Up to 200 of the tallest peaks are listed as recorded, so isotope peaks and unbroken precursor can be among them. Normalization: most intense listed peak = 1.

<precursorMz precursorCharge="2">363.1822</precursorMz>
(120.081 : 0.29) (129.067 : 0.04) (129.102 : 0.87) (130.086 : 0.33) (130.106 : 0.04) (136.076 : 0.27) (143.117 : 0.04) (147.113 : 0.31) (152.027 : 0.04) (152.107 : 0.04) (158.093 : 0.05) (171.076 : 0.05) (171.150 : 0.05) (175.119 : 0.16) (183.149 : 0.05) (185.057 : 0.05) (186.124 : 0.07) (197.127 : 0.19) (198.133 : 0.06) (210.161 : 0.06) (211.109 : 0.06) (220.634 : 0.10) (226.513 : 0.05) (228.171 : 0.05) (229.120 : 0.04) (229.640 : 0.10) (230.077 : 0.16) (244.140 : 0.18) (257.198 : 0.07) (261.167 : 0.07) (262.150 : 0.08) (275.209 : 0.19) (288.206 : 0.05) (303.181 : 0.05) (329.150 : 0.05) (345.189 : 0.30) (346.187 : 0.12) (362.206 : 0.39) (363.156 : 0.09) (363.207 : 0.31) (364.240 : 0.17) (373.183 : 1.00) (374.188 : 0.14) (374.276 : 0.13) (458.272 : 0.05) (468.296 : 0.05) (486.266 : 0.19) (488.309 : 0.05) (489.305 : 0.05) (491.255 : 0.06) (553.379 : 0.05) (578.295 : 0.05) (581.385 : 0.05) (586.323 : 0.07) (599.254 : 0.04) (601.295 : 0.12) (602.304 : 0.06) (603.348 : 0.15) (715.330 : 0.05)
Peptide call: unknown

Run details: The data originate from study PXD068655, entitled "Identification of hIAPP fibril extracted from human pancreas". Species sampled: Homo sapiens. The study identifies the protein composition of amyloid fibrils extracted from surgically excised human pancreas, with the aim of confirming that they consist of human islet amyloid polypeptide (hIAPP). The fibrils were dissolved in HFIP and separated by SDS-PAGE, and the dominant band was analysed by LC-MS/MS. There is a single run and no comparison groups. Recorded for this sample: material: pancreas, extracted amyloid fibrils; extract: HFIP-treated fibrils, SDS-PAGE gel band at hIAPP size, in-gel tryptic digest. Proteins were cut into peptides with trypsin. Note that the data were acquired on Q Exactive with HCD fragmentation.